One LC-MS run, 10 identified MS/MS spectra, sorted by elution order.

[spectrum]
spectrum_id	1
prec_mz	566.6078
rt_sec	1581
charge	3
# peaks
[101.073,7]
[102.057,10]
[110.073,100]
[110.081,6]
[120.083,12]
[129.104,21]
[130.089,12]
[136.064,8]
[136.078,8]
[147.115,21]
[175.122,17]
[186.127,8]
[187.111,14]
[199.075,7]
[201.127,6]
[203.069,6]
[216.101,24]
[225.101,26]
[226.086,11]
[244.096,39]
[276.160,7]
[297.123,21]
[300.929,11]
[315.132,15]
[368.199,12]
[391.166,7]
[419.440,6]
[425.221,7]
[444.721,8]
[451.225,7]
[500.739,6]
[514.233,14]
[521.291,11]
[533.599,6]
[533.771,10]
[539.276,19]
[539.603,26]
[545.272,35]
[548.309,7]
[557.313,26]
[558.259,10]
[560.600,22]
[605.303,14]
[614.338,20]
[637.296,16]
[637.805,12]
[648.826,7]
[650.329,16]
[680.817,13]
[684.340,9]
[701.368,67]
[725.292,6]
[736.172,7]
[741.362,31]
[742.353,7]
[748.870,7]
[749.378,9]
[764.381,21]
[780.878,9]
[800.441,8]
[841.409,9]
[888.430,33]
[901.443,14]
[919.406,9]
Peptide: HSISPQM[Oxidation]HNEAFQR (high, 99%)
Source protein: Shikimate dehydrogenase (NADP(+)) (aroE, A0AAW8R6M0)
Explained peaks: immonium H = 110.073, p-CH4SO+++ = 545.272, b2 = 225.101, p-H2O+++ = 560.600, y6 = 764.381, y1 = 175.122, y10++ = 637.296, y7 = 901.443, y10-CH4SO++ = 605.303, y11++ = 680.817, immonium F = 120.083, y4 = 521.291, immonium E = 102.057, y13++ = 780.878, b4 = 425.221, y7++ = 451.225, immonium Q = 101.073
Looks chimeric with: NEFGGHDVEK/2 at m/z 566.27, with y1 = 147.115, b2 = 244.096, y2 = 276.160, b3 = 391.166, y6 = 684.340, y7 = 741.362, y8 = 888.430

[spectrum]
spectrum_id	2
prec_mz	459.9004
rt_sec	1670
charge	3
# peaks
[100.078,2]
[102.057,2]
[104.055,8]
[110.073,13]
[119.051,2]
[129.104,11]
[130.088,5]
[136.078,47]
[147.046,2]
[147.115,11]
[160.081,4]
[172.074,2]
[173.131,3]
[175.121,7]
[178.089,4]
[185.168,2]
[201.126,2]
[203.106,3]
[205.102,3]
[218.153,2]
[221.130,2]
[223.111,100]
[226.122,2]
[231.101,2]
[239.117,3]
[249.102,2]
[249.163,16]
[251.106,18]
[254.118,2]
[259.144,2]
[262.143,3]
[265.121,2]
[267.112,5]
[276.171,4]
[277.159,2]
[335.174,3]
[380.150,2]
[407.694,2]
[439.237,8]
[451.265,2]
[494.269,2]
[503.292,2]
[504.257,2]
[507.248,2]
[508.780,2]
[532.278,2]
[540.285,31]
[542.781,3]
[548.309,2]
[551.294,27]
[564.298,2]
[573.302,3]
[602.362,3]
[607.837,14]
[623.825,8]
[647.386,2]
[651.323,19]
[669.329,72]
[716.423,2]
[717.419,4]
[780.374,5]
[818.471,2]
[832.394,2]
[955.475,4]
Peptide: MTEDNGKLDQVK (fairly high, 90%)
Source protein: CsbD family protein (CKN69_06385, A0A2R8A3H7)
Explained peaks: y1-H2O = 129.104, y1 = 147.115, immonium M = 104.055, y11++ = 623.825, y1-NH3 = 130.088, y5 = 602.362, y10++ = 573.302, a2 = 205.102, y10-H2O++ = 564.298, y9++ = 508.780, y8++ = 451.265, immonium E = 102.057

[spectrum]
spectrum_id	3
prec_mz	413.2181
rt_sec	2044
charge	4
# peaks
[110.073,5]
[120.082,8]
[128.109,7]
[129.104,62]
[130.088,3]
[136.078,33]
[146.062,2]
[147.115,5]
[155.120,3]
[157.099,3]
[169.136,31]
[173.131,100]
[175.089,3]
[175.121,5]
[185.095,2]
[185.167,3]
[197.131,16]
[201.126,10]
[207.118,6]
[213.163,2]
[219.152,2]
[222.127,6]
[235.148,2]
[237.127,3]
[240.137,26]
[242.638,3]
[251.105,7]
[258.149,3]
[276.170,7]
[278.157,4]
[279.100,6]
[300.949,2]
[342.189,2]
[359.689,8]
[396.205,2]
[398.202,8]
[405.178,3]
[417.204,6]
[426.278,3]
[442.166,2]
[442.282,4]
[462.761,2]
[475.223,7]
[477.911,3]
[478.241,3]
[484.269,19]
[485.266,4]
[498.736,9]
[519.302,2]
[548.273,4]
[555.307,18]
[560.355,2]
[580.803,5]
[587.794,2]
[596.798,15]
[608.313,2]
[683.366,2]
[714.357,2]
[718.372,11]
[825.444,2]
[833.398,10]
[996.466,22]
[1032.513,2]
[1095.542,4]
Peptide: SIEKPVYDYAAHTR (high, 99%)
Explained peaks: a2 = 173.131, immonium Y = 136.078, int PV-CO = 169.136, int EK-H2O = 240.137, y8 = 996.466, y4 = 484.269, y5 = 555.307, int PV = 197.131, y10++ = 596.798, y6 = 718.372, y7 = 833.398, b2 = 201.126, y8++ = 498.736, y6++ = 359.689, y10+++ = 398.202, int PVYD = 475.223, int YD-CO = 251.105, y2 = 276.170, y3++ = 207.118, y7++ = 417.204, int YD = 279.100, y1 = 175.121, immonium H = 110.073, y5++ = 278.157, b9 = 1095.542, b9++ = 548.273, int EK = 258.149, y4++ = 242.638, y3-NH3 = 396.205, int YDY = 442.166, y10-H2O++ = 587.794

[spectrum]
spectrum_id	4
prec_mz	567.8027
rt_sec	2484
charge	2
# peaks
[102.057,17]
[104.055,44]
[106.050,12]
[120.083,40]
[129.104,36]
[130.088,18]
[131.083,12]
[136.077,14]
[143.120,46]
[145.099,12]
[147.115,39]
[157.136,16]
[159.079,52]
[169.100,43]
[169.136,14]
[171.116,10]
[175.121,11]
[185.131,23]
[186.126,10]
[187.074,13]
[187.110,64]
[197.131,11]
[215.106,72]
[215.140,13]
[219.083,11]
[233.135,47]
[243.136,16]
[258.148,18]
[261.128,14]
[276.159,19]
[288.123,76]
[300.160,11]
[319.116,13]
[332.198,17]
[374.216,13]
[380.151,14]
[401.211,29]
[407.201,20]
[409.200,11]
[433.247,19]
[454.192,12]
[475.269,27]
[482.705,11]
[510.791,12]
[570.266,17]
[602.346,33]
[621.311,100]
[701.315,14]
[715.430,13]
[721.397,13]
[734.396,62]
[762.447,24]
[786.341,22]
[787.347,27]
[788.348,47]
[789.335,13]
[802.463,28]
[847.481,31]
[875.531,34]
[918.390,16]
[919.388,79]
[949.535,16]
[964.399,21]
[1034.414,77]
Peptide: TGELLGMTGQK (high, 99%)
Explained peaks: y6 = 621.311, b3 = 288.123, y7 = 734.396, b2 = 159.079, immonium M = 104.055, y1 = 147.115, y1-H2O = 129.104, y8 = 847.481, b4 = 401.211, y4 = 433.247, y2-NH3 = 258.148, y1-NH3 = 130.088, immonium E = 102.057, y3 = 332.198, a2 = 131.083, int GEL = 300.160
Looks chimeric with: M[Oxidation]ILTQTALTK/2 at m/z 568.33, with b2 = 261.128, b3 = 374.216, b4 = 475.269, y7 = 762.447, y8 = 875.531

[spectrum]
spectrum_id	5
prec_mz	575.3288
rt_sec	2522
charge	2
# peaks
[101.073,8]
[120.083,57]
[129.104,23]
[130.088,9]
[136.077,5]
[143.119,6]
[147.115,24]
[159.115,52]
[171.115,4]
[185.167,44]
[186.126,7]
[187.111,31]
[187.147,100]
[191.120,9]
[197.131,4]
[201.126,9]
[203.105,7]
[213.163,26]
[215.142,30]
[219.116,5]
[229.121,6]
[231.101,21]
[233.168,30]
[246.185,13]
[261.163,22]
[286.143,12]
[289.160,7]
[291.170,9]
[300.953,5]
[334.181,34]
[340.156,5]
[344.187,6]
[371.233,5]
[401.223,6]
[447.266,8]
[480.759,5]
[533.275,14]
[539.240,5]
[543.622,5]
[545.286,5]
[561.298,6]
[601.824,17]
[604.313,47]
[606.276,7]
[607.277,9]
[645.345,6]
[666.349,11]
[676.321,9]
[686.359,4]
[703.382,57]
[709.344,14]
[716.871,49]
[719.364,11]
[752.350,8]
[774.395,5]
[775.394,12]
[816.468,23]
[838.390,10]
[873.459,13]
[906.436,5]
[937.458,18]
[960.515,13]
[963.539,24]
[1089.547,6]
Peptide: SVFLVANQSGK (fairly high, 90%)
Source protein: Nudix hydrolase domain-containing protein (CKN69_05270, A0A4R9CIV7)
Explained peaks: immonium F = 120.083, y7 = 703.382, a2 = 159.115, y6 = 604.313, b3 = 334.181, b2 = 187.111, y1 = 147.115, y9 = 963.539, y8 = 816.468, y1-H2O = 129.104, y5 = 533.275, y1-NH3 = 130.088, y3 = 291.170, b4 = 447.266, immonium Q = 101.073, y2-H2O = 186.126, y4-H2O = 401.223, y7-NH3 = 686.359
Looks chimeric with: VIVEGINM[Oxidation]MK/2 at m/z 575.31, with b2 = 213.163, y4 = 539.240, y6 = 709.344, y7 = 838.390, y8 = 937.458

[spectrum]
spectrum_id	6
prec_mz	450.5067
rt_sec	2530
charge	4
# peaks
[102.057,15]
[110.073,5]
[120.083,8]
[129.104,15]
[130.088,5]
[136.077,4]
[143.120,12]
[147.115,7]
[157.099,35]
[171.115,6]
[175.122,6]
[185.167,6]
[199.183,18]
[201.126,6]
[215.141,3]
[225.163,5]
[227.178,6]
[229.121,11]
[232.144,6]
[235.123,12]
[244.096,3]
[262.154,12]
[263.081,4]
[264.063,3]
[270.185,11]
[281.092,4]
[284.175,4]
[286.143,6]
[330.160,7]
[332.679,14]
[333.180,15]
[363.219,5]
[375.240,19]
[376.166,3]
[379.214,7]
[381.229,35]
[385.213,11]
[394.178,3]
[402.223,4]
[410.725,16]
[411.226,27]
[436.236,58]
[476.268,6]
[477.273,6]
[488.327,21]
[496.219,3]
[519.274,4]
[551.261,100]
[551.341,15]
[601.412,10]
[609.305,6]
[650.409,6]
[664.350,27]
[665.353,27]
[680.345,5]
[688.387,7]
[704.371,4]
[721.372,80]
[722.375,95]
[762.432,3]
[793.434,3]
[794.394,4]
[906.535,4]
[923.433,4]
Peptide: LLSAHAELANEVGIPHK (fairly high, 90%)
Source protein: Ribonuclease J (rnj, A0A4R9CHE4)
Explained peaks: y3 = 381.229, a2 = 199.183, immonium E = 102.057, y1-H2O = 129.104, y5 = 551.341, int VGI = 270.185, int AELA = 385.213, y1 = 147.115, y6 = 650.409, int EVG = 286.143, b2 = 227.178, immonium H = 110.073, y1-NH3 = 130.088, y3-H2O = 363.219, y2 = 284.175, y7-NH3 = 762.432

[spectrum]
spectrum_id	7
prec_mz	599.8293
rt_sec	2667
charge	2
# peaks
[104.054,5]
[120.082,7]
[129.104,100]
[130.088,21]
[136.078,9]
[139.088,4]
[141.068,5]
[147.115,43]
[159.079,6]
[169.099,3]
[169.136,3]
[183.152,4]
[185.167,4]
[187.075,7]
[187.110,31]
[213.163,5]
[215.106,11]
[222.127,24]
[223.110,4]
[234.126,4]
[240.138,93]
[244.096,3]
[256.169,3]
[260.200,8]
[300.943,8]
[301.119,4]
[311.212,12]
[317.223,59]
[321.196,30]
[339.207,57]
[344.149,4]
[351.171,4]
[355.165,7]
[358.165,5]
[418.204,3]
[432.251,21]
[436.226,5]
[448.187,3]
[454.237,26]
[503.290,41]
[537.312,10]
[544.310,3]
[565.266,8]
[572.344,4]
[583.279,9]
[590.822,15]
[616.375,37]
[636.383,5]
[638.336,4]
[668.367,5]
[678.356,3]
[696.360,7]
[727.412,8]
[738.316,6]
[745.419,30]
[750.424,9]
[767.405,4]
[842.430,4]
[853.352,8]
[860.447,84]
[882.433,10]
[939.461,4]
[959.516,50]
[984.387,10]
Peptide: [Gln->pyro-Glu]-QKVDELADGLK (high, 99%)
Explained peaks: y1-H2O = 129.104, b2 = 240.138, y8 = 860.447, y3 = 317.223, b3 = 339.207, y9 = 959.516, y1 = 147.115, y5 = 503.290, y6 = 616.375, int VD-CO = 187.110, y7 = 745.419, b3-H2O = 321.196, b4 = 454.237, b2-H2O = 222.127, y1-NH3 = 130.088, y4 = 432.251, p-H2O++ = 590.822, a3 = 311.212, int VD = 215.106, b8 = 882.433, b5 = 583.279, b5-H2O = 565.266, y2 = 260.200, y7-H2O = 727.412, int AD = 187.075, b6 = 696.360, int AD-CO = 159.079, int DEL = 358.165, b4-H2O = 436.226, a6 = 668.367, int VDE = 344.149, y8-H2O = 842.430, b2-NH3 = 223.110, b7 = 767.405, b9 = 939.461, int ADG = 244.096, b6-H2O = 678.356, y10++ = 544.310

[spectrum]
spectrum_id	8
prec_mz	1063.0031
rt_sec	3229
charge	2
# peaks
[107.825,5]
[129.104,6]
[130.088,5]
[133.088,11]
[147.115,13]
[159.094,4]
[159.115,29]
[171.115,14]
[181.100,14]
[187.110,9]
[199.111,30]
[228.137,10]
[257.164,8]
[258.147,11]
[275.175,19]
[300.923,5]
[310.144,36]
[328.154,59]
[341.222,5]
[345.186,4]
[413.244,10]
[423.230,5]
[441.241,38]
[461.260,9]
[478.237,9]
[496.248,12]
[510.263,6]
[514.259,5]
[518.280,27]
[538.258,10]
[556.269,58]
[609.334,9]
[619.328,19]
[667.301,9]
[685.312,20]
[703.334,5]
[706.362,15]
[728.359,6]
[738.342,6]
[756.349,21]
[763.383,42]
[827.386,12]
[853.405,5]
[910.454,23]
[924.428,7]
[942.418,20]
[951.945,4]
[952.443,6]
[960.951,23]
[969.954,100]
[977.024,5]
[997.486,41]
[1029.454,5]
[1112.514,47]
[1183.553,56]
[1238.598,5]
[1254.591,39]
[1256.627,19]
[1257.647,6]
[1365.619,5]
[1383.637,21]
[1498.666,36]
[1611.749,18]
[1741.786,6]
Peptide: SVPTELDEAADSFGSTGWQK (high, 99%)
Explained peaks: y18++ = 969.954, int PTE = 328.154, int PTELD = 556.269, y11 = 1183.553, y10 = 1112.514, y7 = 763.383, y9 = 997.486, y12 = 1254.591, int PTEL = 441.241, int PTE-H2O = 310.144, y14 = 1498.666, int PT = 199.111, a2 = 159.115, y4 = 518.280, y18-H2O++ = 960.951, y8 = 910.454, y13 = 1383.637, int PTELDE = 685.312, y5 = 619.328, y2 = 275.175, y15 = 1611.749, y6 = 706.362, int PT-H2O = 181.100, int PT-CO = 171.115, y1 = 147.115, b5-H2O = 496.248, y2-NH3 = 258.147, b6-H2O = 609.334, y3 = 461.260, b2 = 187.110, y2-H2O = 257.164, y1-H2O = 129.104, y1-NH3 = 130.088, b8-H2O = 853.405, y13-H2O = 1365.619, b5 = 514.259, immonium W = 159.094

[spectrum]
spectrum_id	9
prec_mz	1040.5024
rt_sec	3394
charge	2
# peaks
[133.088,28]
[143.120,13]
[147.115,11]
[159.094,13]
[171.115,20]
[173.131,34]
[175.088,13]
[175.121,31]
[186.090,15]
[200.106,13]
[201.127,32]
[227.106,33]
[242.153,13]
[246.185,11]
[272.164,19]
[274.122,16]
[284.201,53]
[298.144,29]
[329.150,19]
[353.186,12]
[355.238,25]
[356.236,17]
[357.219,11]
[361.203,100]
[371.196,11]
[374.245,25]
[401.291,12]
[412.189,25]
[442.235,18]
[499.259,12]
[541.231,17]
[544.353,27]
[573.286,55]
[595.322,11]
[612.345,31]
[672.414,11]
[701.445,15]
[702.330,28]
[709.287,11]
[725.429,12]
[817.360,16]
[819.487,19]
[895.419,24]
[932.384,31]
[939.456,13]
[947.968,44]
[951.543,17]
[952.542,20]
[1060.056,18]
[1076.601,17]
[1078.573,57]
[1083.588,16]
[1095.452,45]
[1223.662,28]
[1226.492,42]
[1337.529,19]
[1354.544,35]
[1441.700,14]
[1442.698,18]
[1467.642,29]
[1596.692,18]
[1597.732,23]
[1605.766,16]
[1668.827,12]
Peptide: ANPEANEMFQEFQGIQVK (fairly high, 90%)
Explained peaks: y16++ = 947.968, y10 = 1223.662, y5 = 544.353, y3 = 374.245, b4 = 412.189, y7 = 819.487, y3-H2O = 356.236, b2 = 186.090, y16-NH3++ = 939.456, y14 = 1668.827, y6 = 672.414, b7-NH3 = 709.287, y3-NH3 = 357.219, y2 = 246.185, y1 = 147.115
Looks chimeric with: GIIAQEIQMYDDEPDWR/2 at m/z 1039.98, with b2 = 171.115, y1 = 175.121, b3 = 284.201, b4 = 355.238, y2 = 361.203, y4 = 573.286, b6 = 612.345, y5 = 702.330, b7 = 725.429, y6 = 817.360, y7 = 932.384, y8 = 1095.452, y9 = 1226.492, y11 = 1467.642, y12 = 1596.692

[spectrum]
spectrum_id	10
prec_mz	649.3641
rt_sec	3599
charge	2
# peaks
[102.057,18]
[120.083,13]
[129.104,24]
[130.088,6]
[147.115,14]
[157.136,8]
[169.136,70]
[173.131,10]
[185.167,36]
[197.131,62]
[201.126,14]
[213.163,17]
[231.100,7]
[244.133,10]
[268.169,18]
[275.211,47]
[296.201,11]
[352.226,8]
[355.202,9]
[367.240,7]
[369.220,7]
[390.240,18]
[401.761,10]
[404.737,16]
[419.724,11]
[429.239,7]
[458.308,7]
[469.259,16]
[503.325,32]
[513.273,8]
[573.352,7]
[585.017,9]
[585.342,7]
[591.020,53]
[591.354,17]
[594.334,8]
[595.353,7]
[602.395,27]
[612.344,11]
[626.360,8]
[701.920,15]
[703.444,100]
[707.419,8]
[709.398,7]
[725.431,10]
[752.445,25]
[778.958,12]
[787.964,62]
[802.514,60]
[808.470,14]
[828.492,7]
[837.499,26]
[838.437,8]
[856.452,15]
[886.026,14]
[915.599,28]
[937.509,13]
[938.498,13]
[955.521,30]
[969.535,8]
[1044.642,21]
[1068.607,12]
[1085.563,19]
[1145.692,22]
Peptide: VLFDDISFTIK (fairly high, 90%)
Explained peaks: a2 = 185.167, y1-H2O = 129.104, y9 = 1085.563, b2 = 213.163, y1 = 147.115, immonium F = 120.083, y8 = 938.498, y5 = 595.353, y1-NH3 = 130.088

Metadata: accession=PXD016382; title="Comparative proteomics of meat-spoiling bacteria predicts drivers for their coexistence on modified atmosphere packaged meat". Sample details: material: bacterial cells; medium: meat simulation medium; time: exponential growth phase. Protease used: trypsin. Acquired on Q Exactive HF-X with HCD.